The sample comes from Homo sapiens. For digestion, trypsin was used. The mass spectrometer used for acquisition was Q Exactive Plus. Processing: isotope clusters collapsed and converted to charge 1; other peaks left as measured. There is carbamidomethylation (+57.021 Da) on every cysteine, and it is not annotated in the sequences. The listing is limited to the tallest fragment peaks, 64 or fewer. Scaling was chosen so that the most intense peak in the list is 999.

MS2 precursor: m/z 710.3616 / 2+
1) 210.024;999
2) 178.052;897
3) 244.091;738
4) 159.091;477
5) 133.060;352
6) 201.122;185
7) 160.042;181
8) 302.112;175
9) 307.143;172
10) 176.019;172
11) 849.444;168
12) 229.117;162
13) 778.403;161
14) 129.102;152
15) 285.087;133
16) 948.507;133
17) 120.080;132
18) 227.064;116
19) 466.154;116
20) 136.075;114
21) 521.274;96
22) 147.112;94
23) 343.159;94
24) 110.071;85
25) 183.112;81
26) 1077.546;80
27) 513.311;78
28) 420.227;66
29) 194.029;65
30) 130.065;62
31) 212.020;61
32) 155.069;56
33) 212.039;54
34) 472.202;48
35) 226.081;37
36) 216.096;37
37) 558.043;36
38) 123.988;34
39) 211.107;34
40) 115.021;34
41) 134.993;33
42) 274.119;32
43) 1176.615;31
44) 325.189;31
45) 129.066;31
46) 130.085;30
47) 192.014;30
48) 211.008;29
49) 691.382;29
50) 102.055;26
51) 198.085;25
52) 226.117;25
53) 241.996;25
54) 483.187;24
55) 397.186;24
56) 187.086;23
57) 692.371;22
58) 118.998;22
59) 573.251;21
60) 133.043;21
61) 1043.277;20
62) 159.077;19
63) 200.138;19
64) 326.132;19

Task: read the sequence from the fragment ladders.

The precursor's neutral mass is 1418.709 Da, given m/z 710.3616 and charge 2+.

y ions, from the C-terminus, starting at water plus a proton (19.018):
y1 147.112: +128.094 = K
y2 307.143: +160.031 = C(+57.02)
y3 420.227: +113.084 = L/I
y4 521.274: +101.047 = T
y6 691.382: +170.108 = a gap consistent with A + V, or G + L/I
y7 778.403: +87.021 = S
y8 849.444: +71.041 = A
y9 948.507: +99.063 = V
y10 1077.546: +129.039 = E
y11 1176.615: +99.069 = V
Step from the last y ion to MH+: 243.10 = a gap consistent with D + Q, or E + N, or G + W

In the b series, reading runs from the N-terminus and begins at a proton (1.007):
b2 244.091: +243.084 = a gap consistent with D + Q, or E + N, or G + W
b3 343.159: +99.068 = V
b4 472.202: +129.043 = E

What the steps support is [243.084]VEVAS[170.108]TLCK; they leave the rest open. Leu and Ile weigh the same, so both are written L.

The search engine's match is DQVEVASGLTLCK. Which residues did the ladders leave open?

243.084 = DQ (calculated 243.086)
170.108 = GL (calculated 170.106)
Peptide mass: 1418.708 Da (calculated).

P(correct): 0.99
Fragment annotation:
147.112,y1
307.143,y2
420.227,y3
521.274,y4
691.382,y6
778.403,y7
849.444,y8
948.507,y9
1077.546,y10
1176.615,y11
244.091,b2
343.159,b3
472.202,b4
129.102,y1-H2O
130.085,y1-NH3
226.081,b2-H2O
227.064,b2-NH3
326.132,b3-NH3
216.096,a2
102.055,E immonium
133.043,C(cam) immonium